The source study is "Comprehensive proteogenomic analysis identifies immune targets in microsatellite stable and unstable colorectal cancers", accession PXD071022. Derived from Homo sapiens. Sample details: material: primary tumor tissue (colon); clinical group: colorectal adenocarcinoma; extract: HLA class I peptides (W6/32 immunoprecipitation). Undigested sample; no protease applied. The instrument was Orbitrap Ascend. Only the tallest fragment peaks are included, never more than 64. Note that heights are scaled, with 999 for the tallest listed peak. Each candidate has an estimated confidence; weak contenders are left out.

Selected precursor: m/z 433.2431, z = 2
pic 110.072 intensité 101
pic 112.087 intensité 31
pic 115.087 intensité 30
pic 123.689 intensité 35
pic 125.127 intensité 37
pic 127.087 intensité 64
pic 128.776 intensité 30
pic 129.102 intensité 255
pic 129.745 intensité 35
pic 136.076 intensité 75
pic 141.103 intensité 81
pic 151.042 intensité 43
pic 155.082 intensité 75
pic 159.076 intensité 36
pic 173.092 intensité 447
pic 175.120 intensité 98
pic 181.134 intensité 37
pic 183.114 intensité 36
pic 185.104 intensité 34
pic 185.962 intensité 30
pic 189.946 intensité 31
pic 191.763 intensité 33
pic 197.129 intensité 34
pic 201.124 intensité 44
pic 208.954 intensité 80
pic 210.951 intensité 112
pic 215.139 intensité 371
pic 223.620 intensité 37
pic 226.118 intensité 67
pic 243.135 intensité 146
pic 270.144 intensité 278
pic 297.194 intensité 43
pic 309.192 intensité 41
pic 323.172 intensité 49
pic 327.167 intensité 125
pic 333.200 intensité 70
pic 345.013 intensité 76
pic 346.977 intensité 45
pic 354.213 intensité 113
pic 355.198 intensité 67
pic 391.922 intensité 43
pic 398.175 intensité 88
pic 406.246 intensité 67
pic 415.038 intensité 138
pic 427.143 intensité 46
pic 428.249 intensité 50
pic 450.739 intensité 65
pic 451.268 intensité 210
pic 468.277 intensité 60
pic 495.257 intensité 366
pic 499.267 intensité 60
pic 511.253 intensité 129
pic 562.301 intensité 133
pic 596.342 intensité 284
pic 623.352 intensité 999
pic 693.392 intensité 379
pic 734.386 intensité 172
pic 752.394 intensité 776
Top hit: IEKPAGPPG, firm, 99%
Modifications: none; Monoisotopic mass: 864.4705 Da; Error: +1.3 ppm; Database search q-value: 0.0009; Source protein: Myosin-9 (MYH9, P35579); Species: Homo sapiens; Observed mass: 864.472 Da; Order not shown by the fragments: P8-G9
Fragment ions: {"155.082": "y2-H2O", "173.092": "y2", "215.139": "a2", "226.118": "internal-PAG", "243.135": "b2", "270.144": "y3", "297.194": "internal-KPA", "323.172": "internal-PAGP", "327.167": "y4", "354.213": "internal-KPAG", "355.198": "internal-EKP", "468.277": "b4", "495.257": "y6", "596.342": "b6", "623.352": "y7", "693.392": "b7", "734.386": "y8-H2O", "752.394": "y8"}